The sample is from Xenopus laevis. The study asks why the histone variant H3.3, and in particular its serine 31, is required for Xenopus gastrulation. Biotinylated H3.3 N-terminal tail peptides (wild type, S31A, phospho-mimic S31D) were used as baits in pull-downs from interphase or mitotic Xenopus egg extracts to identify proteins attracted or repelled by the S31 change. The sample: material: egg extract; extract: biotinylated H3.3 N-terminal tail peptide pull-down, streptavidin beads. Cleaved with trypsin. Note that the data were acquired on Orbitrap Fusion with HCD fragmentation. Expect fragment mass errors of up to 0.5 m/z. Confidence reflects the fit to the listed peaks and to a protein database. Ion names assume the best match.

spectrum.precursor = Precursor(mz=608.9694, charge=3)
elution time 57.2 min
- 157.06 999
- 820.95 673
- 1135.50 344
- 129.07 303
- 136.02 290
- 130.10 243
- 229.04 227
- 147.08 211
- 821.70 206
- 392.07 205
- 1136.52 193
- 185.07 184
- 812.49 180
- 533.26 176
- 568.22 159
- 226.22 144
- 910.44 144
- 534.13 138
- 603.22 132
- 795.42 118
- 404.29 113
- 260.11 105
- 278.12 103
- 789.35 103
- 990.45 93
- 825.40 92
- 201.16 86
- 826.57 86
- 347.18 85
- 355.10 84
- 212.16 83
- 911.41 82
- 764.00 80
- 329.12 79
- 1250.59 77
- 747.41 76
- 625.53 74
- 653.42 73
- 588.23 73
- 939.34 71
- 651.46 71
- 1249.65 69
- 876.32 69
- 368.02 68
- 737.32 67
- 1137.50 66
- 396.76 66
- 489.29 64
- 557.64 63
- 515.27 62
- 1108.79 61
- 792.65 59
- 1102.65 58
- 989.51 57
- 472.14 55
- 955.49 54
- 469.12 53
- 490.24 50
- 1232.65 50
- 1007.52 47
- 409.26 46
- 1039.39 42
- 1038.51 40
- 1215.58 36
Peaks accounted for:
y1 +K	147.08
y2 +L	260.11
y3 +S	347.18
y4 +W	533.26
y6 +FD	795.42
y7 +D	910.44
y8 +K	1038.51
y9 +P	1135.50
y9++	568.22
y10 +N	1249.65
y10++	625.53
y12++ +NY	764.00
y13++ +N	820.95
b2 +AI	185.07
y1-H2O	129.07
y3-H2O	329.12
y4-H2O	515.27
y10-NH3	1232.65
a2	157.06
p-H2O+++	603.22
Y immonium	136.02
y7 isotope	911.41
y9 isotope	1136.52
Proposed peptides:
1. AINNYNPKDFDWSLK | confident, 99%
Modified residues: none
Intensity explained: 56%
Cleavages seen: 11 of 14
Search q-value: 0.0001
Order not shown by the fragments: A1-I2, N4-Y5, F10-D11